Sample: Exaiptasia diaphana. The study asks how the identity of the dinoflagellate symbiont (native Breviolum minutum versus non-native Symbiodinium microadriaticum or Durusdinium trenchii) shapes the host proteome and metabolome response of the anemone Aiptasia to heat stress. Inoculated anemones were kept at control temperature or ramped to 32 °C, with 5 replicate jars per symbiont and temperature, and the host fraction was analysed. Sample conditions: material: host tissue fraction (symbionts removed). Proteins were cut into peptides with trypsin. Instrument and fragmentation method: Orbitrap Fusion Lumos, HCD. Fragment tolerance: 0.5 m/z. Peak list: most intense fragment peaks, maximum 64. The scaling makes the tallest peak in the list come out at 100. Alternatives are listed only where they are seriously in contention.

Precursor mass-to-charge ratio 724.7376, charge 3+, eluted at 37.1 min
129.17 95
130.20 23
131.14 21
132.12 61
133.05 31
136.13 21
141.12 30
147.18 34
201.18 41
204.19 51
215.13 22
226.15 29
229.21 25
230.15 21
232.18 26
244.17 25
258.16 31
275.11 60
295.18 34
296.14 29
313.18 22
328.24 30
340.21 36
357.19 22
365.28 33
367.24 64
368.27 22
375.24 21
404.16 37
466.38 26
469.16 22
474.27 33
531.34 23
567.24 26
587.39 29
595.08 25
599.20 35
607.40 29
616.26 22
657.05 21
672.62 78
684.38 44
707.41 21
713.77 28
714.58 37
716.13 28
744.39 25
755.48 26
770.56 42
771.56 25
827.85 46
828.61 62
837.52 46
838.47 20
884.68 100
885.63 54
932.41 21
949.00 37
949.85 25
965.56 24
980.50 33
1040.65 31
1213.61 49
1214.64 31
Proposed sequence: KPLH[+57.0215]TIAENAGVEAPLVVEK
ID confidence: tentative
Other contenders: KPLHTIAE[+57.0215]NAGVEAPLVVEK [speculative]
Peaks accounted for for the first candidate:
129.17 95 y1-H2O
130.20 23 n/a
131.14 21 n/a
132.12 61 n/a
133.05 31 n/a
136.13 21 n/a
141.12 30 n/a
147.18 34 y1
201.18 41 n/a
204.19 51 n/a
215.13 22 n/a
226.15 29 b2
229.21 25 n/a
230.15 21 n/a
232.18 26 n/a
244.17 25 n/a
258.16 31 n/a
275.11 60 n/a
295.18 34 n/a
296.14 29 n/a
313.18 22 n/a
328.24 30 n/a
340.21 36 n/a
357.19 22 y3-H2O
365.28 33 n/a
367.24 64 n/a
368.27 22 n/a
375.24 21 y3
404.16 37 n/a
466.38 26 n/a
469.16 22 n/a
474.27 33 y4
531.34 23 b9++
567.24 26 b16+++ or b10++
587.39 29 y5
595.08 25 n/a
599.20 35 n/a
607.40 29 n/a
616.26 22 b5-H2O
657.05 21 n/a
672.62 78 n/a
684.38 44 y6
707.41 21 n/a
713.77 28 y14++
714.58 37 n/a
716.13 28 n/a
744.39 25 n/a
755.48 26 y7
770.56 42 n/a
771.56 25 n/a
827.85 46 n/a
828.61 62 n/a
837.52 46 n/a
838.47 20 n/a
884.68 100 y8
885.63 54 y8 isotope
932.41 21 n/a
949.00 37 b18++
949.85 25 n/a
965.56 24 n/a
980.50 33 n/a
1040.65 31 y10
1213.61 49 n/a
1214.64 31 n/a